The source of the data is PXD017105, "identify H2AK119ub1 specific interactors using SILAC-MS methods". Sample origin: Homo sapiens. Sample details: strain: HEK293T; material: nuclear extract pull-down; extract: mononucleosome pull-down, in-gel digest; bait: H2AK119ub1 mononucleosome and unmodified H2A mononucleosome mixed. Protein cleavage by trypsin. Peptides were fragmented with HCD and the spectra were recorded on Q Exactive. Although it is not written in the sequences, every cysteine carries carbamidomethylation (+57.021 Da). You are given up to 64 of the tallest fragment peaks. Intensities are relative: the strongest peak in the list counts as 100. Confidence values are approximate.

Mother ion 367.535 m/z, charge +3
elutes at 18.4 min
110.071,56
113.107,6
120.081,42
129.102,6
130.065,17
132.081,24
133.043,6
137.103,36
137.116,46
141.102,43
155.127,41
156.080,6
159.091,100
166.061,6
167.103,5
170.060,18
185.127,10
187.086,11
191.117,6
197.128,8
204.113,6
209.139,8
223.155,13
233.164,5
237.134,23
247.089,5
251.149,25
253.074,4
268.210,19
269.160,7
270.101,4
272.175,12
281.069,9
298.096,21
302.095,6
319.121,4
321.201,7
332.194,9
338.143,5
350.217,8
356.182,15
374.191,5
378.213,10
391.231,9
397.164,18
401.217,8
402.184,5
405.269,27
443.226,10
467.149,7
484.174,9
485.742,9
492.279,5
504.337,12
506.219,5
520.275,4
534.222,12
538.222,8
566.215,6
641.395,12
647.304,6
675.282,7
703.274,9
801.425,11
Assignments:
- 155.127: y1
- 268.210: y2
- 405.269: y3
- 504.337: y4
- 641.395: y5
- 321.201: y5++
- 801.425: y6
- 401.217: y6++
- 137.116: y1-H2O
- 485.742: y7-NH3++
- 272.175: a2
- 350.217: int VHL
- 374.191: int HVH
- 397.164: int CHV
- 484.174: int WCH
- 534.222: int CHVH
- 110.071: imm(H)
- 133.043: imm(C(cam))
- 159.091: imm(W)
Candidate peptides:
* LWCHVHLK(+8.01) (prob. 0.98)
Mods: a heavy SILAC label on K8
Protein match: Tyrosine-protein kinase BAZ1B (BAZ1B, Q9UIG0)
Neutral mass: 1099.583 Da
Order not fixed by the main ion series: L1-W2